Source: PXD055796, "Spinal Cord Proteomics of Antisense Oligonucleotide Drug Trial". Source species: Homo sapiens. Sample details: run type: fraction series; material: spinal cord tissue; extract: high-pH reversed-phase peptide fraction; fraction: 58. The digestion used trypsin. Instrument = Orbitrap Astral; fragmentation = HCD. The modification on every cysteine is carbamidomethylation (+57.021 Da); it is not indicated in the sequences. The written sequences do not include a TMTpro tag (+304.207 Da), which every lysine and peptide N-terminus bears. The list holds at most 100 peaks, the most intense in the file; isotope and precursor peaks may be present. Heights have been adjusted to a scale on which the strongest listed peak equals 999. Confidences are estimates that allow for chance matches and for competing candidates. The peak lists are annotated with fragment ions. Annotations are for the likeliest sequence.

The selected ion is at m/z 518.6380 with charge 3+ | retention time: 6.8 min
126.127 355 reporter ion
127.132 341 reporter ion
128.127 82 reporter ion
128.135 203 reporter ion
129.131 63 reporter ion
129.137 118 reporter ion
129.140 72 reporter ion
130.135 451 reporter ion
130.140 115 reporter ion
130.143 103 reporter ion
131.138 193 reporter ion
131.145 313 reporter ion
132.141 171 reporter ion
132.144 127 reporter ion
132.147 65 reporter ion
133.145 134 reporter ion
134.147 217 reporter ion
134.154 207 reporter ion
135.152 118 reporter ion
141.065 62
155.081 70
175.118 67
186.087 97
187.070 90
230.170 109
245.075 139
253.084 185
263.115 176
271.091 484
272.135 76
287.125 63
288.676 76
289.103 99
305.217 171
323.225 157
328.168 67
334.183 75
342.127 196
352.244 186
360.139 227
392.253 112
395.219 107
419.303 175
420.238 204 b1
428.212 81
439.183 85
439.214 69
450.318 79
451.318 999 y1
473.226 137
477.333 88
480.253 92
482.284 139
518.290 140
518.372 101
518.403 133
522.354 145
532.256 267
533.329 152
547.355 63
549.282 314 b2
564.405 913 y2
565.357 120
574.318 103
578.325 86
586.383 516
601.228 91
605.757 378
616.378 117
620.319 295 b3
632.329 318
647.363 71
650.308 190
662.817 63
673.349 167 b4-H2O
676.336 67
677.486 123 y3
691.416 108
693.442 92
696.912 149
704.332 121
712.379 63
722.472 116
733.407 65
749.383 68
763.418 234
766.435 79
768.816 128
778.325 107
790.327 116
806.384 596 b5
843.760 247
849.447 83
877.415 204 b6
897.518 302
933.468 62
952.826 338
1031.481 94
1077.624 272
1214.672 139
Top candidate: DEAADALLK
Reliability: 99%
Modifications: only the fixed ones; Theoretical neutral mass: 1552.8958 Da; Precursor error: -2.3 ppm; Explained intensity: 42%; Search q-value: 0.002; Species: Homo sapiens